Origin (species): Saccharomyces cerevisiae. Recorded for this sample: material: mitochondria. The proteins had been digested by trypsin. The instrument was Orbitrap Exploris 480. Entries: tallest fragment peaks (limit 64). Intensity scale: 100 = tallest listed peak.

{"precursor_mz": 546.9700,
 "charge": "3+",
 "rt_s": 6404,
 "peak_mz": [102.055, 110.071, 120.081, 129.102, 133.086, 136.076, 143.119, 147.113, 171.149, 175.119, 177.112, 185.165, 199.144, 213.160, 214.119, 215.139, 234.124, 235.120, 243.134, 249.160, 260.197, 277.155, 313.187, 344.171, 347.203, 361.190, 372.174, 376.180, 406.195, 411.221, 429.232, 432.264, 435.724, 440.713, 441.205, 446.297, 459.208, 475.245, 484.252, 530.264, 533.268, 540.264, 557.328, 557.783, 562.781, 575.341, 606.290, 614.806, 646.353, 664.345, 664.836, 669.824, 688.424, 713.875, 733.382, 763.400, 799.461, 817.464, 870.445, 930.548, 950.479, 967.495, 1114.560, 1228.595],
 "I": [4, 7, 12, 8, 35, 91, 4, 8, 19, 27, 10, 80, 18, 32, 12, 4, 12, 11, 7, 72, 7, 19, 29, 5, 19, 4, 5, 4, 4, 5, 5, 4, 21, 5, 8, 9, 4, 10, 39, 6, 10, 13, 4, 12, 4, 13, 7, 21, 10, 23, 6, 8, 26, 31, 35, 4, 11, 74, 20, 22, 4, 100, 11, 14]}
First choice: LVVVNFPHSIADATR
Confidence in the match: 99%
Modified residues: none | Elemental formula: C74H119N21O21 | Precursor error: -0.5 ppm | Intensity explained: 55% | Backbone bonds with an ion: 12 of 14
Matched peaks: 967.495 -> y9, 185.165 -> a2, 484.252 -> y9^2, 733.382 -> y7, 213.160 -> b2, 713.875 -> y13^2, 313.187 -> int VVN, 175.119 -> y1, 664.345 -> y12^2, 614.806 -> y11^2, 435.724 -> y8^2, 870.445 -> y8, 171.149 -> int VV-CO, 347.203 -> y3, 199.144 -> int VV, 1228.595 -> y11, 214.119 -> int VN, 120.081 -> immonium F, 557.783 -> y10^2, 1114.560 -> y10, 235.120 -> int PH, 646.353 -> y6, 533.268 -> y5, 475.245 -> y9-H2O^2, 606.290 -> y11-NH3^2, 110.071 -> immonium H, 763.400 -> y14^2, 950.479 -> y9-NH3
Probably co-isolated: YLEIESVIK/2 at m/z 547.31, with 147.113 -> y1, 260.197 -> y2, 277.155 -> b2, 406.195 -> b3, 446.297 -> y4, 575.341 -> y5, 688.424 -> y6, 817.464 -> y7, 930.548 -> y8